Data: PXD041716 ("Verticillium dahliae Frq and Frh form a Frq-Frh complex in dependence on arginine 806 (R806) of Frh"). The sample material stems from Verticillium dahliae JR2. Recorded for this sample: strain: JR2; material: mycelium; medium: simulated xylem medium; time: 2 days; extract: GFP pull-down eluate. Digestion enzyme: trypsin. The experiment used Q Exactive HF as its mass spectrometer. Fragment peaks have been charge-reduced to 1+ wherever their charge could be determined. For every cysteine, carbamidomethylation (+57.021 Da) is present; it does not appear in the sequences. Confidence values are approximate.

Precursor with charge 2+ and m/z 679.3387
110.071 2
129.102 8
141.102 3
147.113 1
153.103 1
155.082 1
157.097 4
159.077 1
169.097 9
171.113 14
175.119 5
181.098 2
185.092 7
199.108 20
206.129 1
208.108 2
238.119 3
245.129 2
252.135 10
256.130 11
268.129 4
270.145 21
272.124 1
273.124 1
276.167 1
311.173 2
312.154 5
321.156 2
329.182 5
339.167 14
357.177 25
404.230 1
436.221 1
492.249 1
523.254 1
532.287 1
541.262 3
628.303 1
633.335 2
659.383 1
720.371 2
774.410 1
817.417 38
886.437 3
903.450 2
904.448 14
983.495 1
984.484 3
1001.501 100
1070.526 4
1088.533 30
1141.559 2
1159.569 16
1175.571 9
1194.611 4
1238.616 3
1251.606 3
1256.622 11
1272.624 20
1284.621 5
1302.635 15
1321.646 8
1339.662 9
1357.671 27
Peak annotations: {"175.119": "y1", "276.167": "y2", "404.230": "y3", "532.287": "y4", "633.335": "y5", "817.417": "y7", "904.448": "y8", "1001.501": "y9", "1088.533": "y10", "1159.569": "y11", "1256.622": "y12", "199.108": "b2", "270.145": "b3", "357.177": "b4", "541.262": "b6", "886.437": "y8-H2O", "983.495": "y9-H2O", "492.249": "y9-H2O++", "1070.526": "y10-H2O", "1141.559": "y11-H2O", "1238.616": "y12-H2O", "181.098": "b2-H2O", "252.135": "b3-H2O", "339.167": "b4-H2O", "436.221": "b5-H2O", "523.254": "b6-H2O", "171.113": "a2", "329.182": "a4", "1357.671": "p", "141.102": "internal PA-CO", "157.097": "internal SP-CO", "159.077": "internal AS", "169.097": "internal PA", "185.092": "internal SP", "238.119": "internal PAS-H2O", "256.130": "internal PAS", "272.124": "internal SPS"}
Candidate sequences:
1) TPASPSPSTQQTR 99%
Modifications: none | Chemical formula: C55H92N18O22 | Calculated monoisotopic mass: 1356.6634 Da | Bond coverage: 11 of 12 | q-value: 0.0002 | Stretches of unproven order: P7-S8